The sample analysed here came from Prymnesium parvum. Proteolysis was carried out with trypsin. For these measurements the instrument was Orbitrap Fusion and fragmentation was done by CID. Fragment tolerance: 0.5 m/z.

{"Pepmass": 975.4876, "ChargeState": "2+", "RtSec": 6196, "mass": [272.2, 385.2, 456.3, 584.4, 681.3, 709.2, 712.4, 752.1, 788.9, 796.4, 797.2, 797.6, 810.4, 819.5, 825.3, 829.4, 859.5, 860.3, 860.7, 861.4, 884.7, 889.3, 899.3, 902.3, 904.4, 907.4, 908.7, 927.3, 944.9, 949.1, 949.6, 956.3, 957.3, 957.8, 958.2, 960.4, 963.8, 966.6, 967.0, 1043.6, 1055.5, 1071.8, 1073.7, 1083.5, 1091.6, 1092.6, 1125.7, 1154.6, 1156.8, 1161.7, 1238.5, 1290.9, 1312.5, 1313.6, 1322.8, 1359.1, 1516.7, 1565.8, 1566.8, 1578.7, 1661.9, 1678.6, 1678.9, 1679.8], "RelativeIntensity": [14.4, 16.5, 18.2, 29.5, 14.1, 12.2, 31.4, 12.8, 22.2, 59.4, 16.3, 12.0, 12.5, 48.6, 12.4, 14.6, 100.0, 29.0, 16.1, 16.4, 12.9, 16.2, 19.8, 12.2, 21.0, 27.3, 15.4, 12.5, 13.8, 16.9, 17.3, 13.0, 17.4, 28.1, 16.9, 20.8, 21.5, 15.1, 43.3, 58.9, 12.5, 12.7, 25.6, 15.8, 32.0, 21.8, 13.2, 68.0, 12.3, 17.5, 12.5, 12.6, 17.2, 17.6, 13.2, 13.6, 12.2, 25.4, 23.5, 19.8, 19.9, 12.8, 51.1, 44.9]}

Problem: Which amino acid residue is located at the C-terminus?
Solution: Arginine, R.

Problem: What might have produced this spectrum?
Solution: VSC(cam)SSASDLAIFQQALPR (99%)

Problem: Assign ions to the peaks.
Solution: 272.2: y2, 385.2: y3, 456.3: y4, 584.4: y5, 712.4: y6, 859.5: y7, 860.3: y7 M+1, 907.4: b9, 960.4: b10-H2O, 967.0: prec-H2O^2, 1043.6: y9, 1091.6: b11, 1092.6: b11 M+1, 1156.8: y10, 1238.5: b12, 1516.7: y14, 1565.8: b15, 1566.8: b15 M+1, 1661.9: b16-NH3, 1678.9: b16, 1679.8: b16 M+1

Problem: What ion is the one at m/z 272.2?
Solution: It is y2 at m/z 272.2: the last 2 residues (PR), charge 1+.